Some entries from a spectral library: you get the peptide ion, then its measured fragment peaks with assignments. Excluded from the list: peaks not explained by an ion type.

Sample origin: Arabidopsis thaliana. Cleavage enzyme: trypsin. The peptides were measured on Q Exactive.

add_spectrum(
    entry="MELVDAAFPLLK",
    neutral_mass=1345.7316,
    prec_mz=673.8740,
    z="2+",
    peakList=[
    (1215.685,4,"y11"),
    (1086.653,34,"y10"),
    (973.569,47,"y9"),
    (874.502,81,"y8"),
    (759.477,21,"y7"),
    (688.440,15,"y6"),
    (617.404,15,"y5"),
    (473.239,3,"b4"),
    (470.331,70,"y4"),
    (452.323,3,"y4-H2O"),
    (445.249,4,"a4"),
    (405.175,4,"internal-DAAF"),
    (374.174,46,"b3"),
    (358.212,2,"internal-FPL"),
    (342.202,3,"internal-ELV"),
    (328.186,3,"internal-LVD"),
    (324.228,7,"internal-PLL"),
    (261.090,100,"b2"),
    (260.196,10,"y2"),
    (258.108,9,"internal-DAA"),
    (245.129,4,"internal-FP"),
    (243.133,9,"internal-EL"),
    (233.095,41,"a2"),
    (225.123,2,"internal-EL-H2O"),
    (217.133,9,"internal-FP-CO"),
    (215.138,11,"internal-EL-CO"),
    (211.144,12,"internal-PL"),
    (183.149,6,"internal-PL-CO"),
    (147.113,8,"y1")
]
)
Conf.: 0.99

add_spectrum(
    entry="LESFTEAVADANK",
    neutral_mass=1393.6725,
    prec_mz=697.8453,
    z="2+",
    peakList=[
    (1152.554,100,"y11"),
    (1065.519,38,"y10"),
    (918.453,62,"y9"),
    (817.404,48,"y8"),
    (688.361,49,"y7"),
    (617.327,30,"y6"),
    (518.264,35,"y5"),
    (447.220,22,"y4"),
    (357.176,11,"internal-AVAD"),
    (332.194,19,"y3"),
    (330.168,19,"b3"),
    (312.156,18,"b3-H2O"),
    (261.156,19,"y2"),
    (243.135,59,"b2"),
    (235.109,8,"internal-SF"),
    (215.140,72,"a2"),
    (207.113,20,"internal-SF-CO"),
    (147.113,10,"y1")
]
)
Conf.: 0.99